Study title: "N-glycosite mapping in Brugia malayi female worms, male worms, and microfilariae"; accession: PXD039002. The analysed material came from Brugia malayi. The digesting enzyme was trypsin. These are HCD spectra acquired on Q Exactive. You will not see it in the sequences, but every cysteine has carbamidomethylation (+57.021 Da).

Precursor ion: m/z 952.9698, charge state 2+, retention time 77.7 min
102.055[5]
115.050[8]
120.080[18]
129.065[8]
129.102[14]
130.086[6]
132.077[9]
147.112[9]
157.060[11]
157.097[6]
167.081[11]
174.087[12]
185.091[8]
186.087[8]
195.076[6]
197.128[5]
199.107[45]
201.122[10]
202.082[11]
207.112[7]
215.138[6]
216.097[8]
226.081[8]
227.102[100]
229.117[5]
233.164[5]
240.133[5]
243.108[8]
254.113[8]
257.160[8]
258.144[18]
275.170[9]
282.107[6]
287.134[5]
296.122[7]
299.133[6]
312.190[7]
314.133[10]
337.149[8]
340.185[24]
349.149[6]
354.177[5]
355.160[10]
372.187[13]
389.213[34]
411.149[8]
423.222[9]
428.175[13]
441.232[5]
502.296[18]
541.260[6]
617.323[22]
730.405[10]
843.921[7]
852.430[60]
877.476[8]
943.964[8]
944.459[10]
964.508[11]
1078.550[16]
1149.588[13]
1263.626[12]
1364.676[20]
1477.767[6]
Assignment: NSPEITNANSFLDINQK
Probability: 99%
PTMs: none
Share of listed intensity explained: 86%
Bond coverage: 15 of 16
Precursor neutral mass: 1903.925 Da
Peak assignments: y1 147.112, y2 275.170, y3 389.213, y4 502.296, y5 617.323, y6 730.405, y7 877.476, y8 964.508, y9 1078.550, y10 1149.588, y11 1263.626, y12 1364.676, y13 1477.767, y15++ 852.430, b2 202.082, b3 299.133, b4 428.175, b5 541.260, y1-H2O 129.102, y1-NH3 130.086, y2-H2O 257.160, y2-NH3 258.144, y3-NH3 372.187, y15-NH3++ 843.921, b3-NH3 282.107, b4-NH3 411.149, a2 174.087, precursor-H2O++ 943.964, precursor-NH3++ 944.459, SP-CO internal 157.097, SP-H2O internal 167.081, SP internal 185.091, NA internal 186.087, IT-H2O internal 197.128, PE-CO internal 199.107, LD-CO internal 201.122, IT internal 215.138, TN internal 216.097, PE internal 227.102, LD internal 229.117, NQ internal 243.108, TNA internal 287.134, SPE-H2O internal 296.122, SPE internal 314.133, PEI internal 340.185, NSF internal 349.149, PEIT internal 441.232, E immonium 102.055, F immonium 120.080